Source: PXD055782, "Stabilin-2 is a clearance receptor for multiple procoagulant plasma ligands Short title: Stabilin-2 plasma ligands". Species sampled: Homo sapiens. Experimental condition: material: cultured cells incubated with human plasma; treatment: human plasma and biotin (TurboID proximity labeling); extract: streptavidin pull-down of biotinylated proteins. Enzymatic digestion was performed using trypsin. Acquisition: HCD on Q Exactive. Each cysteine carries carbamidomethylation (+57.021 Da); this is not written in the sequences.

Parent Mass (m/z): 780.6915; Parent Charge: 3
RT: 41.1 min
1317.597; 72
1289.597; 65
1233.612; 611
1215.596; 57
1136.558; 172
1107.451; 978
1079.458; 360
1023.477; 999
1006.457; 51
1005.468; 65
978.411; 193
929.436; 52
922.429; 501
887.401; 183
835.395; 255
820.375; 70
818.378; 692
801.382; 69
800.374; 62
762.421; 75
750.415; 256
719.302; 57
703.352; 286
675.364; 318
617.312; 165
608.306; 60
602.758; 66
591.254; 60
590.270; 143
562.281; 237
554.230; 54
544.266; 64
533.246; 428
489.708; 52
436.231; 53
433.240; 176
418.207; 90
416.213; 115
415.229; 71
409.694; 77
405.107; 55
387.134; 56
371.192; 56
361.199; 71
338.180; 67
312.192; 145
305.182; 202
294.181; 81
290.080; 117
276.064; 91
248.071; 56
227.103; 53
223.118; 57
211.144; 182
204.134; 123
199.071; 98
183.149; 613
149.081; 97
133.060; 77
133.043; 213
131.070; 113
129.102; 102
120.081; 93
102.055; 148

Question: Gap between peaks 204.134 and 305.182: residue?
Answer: The observed gap, 101.048, agrees with the residue mass of threonine (T), 101.048.

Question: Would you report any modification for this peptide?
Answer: Yes, as follows: deamidation on N5.

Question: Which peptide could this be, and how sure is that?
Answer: GFRGN[Deamidated]GIDCEPITSCLEQTGK
Conf.: confident, 98%

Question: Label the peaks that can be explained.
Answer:
102.055	imm E
120.081	imm F
129.102	y1-H2O
133.043	imm C(cam)
183.149	int. PI-CO
204.134	y2
211.144	int. PI
227.103	int. EP
248.071	int. SC
276.064	int. DC
290.080	int. CE
294.181	int. PIT-H2O
305.182	y3
312.192	int. PIT
361.199	b3
371.192	int. LEQ
387.134	int. CEP
405.107	int. DCE
409.694	b8 2+
415.229	y4-H2O
416.213	y4-NH3
418.207	y7 2+
433.240	y4
489.708	b9 2+
533.246	b5
544.266	y5-H2O
554.230	b10 2+
562.281	y5
590.270	b6
602.758	b11 2+
608.306	y11-H2O 2+
617.312	y11 2+
675.364	y6
703.352	b7
800.374	b8-H2O
818.378	b8
835.395	y7
922.429	y8
978.411	b9
1005.468	y9-H2O
1006.457	y9-NH3
1023.477	y9
1079.458	a10
1107.451	b10
1136.558	y10
1215.596	y11-H2O
1233.612	y11
1289.597	a12
1317.597	b12